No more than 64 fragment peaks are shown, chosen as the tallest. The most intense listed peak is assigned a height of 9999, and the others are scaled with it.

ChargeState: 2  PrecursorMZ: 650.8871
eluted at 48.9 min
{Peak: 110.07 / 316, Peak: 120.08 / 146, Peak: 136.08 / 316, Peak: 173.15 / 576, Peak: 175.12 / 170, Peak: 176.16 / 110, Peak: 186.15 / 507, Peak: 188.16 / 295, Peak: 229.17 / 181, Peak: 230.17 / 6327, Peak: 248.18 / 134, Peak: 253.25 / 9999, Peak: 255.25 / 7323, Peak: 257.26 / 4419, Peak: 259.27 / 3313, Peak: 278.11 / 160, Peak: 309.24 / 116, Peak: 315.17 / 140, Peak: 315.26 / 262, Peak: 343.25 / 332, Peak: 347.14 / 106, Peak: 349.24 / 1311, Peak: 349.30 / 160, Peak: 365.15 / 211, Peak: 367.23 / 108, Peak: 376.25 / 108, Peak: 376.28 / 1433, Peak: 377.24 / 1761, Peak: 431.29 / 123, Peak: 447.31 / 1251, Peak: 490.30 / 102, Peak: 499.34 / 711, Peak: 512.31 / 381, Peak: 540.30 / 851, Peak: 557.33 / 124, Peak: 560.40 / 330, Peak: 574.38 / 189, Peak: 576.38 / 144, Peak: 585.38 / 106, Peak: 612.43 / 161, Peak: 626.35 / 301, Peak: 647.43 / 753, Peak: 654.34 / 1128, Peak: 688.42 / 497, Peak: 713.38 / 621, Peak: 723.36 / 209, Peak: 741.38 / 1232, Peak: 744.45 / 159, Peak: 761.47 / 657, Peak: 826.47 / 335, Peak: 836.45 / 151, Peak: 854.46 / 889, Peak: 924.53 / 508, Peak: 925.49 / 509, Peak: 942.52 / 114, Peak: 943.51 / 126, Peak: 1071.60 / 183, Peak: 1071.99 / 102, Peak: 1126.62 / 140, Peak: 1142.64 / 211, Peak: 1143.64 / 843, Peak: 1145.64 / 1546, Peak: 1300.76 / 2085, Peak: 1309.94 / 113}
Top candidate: [TMT6plex]-FYNSLAK[TMT6plex] (confidence 0.99)
Modified residues: a TMT 6/10/11-plex tag on the N-terminus and a TMT 6/10/11-plex tag on K7
Elemental formula: C56[13C]8H99N11[15N]2O15
Theoretical neutral mass: 1299.7593 Da
Precursor error: +0.3 ppm
Share of listed intensity explained: 41%
Bond coverage: 6 of 6
Neutral mass: 1299.760 Da
Assignments:
- whole tag, 230.17
- p, 1300.76
- b_1, 377.24
- y_1, 376.28
- a_1, 349.24
- y_2, 447.31
- b_4, 741.38
- b_3, 654.34
- b_5, 854.46
- b_2, 540.30
- y_4, 647.43
- y_5, 761.47
- a_4, 713.38
- b_6, 925.49
- y_6, 924.53
- a_2, 512.31
- a_5, 826.47
- y_3, 560.40
- immonium Y, 136.08
- a_3, 626.35
- internal-YNS, 365.15
- b_4-H2O, 723.36
- y_5-NH3, 744.45
- b_5-H2O, 836.45
- immonium F, 120.08
- internal-NSL, 315.17
- internal-YNS-H2O, 347.14

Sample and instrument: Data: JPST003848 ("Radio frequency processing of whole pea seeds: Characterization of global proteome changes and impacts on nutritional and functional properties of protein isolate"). Biological source: Lathyrus oleraceus subsp. oleraceus. Experimental condition: material: seed protein isolate. Protease used: trypsin. Data acquired on Q Exactive.